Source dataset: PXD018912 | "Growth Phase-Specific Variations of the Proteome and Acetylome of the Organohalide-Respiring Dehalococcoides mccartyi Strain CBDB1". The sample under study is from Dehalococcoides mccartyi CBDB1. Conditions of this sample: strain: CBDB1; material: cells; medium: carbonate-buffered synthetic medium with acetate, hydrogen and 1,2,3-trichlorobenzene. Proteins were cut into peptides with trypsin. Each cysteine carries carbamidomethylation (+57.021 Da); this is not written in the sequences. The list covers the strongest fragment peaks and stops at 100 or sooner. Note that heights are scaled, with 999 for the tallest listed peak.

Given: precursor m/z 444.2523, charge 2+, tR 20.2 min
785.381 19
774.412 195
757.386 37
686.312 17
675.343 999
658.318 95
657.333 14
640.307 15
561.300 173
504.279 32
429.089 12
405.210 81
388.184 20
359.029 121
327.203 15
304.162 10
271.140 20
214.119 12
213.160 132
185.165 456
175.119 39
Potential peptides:
1. IVNGVTER | 99%
Modified residues: none | Chemical formula: C37H66N12O13 | Matched intensity: 93% | Bonds covered: 7 of 7 | From protein: Conserved domain protein (cbdbA1368, A0A916NZY3) | Position in protein: 479-486 | Species: Dehalococcoides mccartyi | Neutral mass: 886.490 Da | Stretches of unproven order: none
Ions assigned:
- y(1), 175.119
- a(2), 185.165
- b(2), 213.160
- int(VN), 214.119
- int(VNG), 271.140
- y(2), 304.162
- b(3), 327.203
- y(3)-NH3, 388.184
- y(3), 405.210
- y(4), 504.279
- y(5), 561.300
- y(6)-H2O, 657.333
- y(6)-NH3, 658.318
- y(6), 675.343
- y(7)-NH3, 757.386
- y(7), 774.412